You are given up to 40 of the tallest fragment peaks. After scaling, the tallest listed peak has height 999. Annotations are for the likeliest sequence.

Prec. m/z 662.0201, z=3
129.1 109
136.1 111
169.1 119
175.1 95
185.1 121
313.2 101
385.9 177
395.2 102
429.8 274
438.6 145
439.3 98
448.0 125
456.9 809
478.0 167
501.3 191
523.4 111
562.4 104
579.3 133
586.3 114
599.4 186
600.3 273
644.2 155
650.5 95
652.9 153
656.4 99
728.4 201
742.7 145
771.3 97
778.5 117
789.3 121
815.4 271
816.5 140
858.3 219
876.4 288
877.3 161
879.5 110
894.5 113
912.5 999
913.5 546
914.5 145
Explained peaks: 175.1 (y1), 501.3 (y4), 600.3 (y5), 728.4 (y6), 815.4 (y7), 912.5 (y8), 456.9 (y8++), 789.3 (b6), 395.2 (b6++), 876.4 (b7), 438.6 (b7++), 894.5 (y8-H2O), 644.2 (b5-NH3), 771.3 (b6-H2O), 858.3 (b7-H2O), 816.5 (y7 M+1), 877.3 (b7 M+1), 913.5 (y8 M+1)
Peptide: KLC(+57.02)C(+57.02)VQSPVPSQVINVR
Estimated probability: 99%
Modifications: carbamidomethylation on C3 and carbamidomethylation on C4
Error: -0.5 ppm
Explained intensity: 63%
Bonds covered: 8 of 16
Observed mass: 1983.038 Da
Order not fixed by the main ion series: K1-Q6, P8-V9, I14-V16

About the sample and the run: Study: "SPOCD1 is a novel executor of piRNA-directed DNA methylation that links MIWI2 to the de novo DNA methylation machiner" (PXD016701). The sample was sourced from Mus musculus. E16.5 foetal testes (50 per replicate) lysed hypotonically, benzonase-treated, anti-HA magnetic bead IP, Rapigest elution, trypsin digestion, STAGE-tip desalting; nanoLC (50 cm EasySpray) on Orbitrap Fusion Lumos, label-free DDA. Experimental condition: material: foetal testis; time: embryonic day 16.5; genotype: wild type; treatment: benzonase; extract: anti-HA immunoprecipitation. Enzyme used for proteolysis: trypsin. Measured on Orbitrap Fusion Lumos (HCD). Fragments were measured at unit resolution, so match them within 0.5 m/z.